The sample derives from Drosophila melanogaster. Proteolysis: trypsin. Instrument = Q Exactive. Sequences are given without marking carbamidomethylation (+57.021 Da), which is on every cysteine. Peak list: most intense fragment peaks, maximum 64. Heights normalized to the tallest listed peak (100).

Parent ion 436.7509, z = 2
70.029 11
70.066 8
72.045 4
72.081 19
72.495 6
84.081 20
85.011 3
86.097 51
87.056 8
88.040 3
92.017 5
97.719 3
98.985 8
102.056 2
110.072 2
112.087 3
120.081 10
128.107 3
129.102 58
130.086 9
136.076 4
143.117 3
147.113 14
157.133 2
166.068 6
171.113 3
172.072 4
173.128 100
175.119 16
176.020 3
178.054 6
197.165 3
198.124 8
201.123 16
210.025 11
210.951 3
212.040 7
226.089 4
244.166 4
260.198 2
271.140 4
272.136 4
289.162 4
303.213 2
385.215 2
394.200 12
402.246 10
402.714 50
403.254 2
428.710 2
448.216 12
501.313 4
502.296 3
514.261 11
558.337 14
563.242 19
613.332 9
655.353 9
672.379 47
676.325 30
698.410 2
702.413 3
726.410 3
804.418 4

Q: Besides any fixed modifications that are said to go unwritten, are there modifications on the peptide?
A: No reportable modification.

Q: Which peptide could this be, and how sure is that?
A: SINGVLNR
Est. probability: 0.99

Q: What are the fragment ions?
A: 175.119 y1, 289.162 y2, 402.246 y3, 501.313 y4, 558.337 y5, 672.379 y6, 201.123 b2, 272.136 y2-NH3, 385.215 y3-NH3, 655.353 y6-NH3, 173.128 a2, 172.072 int NG, 271.140 int NGV, 72.081 imm(V), 86.097 imm(L/I), 87.056 imm(N), 112.087 imm(R-NH3)

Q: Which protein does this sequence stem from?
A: Protein suppressor of forked (su(f), P25991), residues 364 to 371.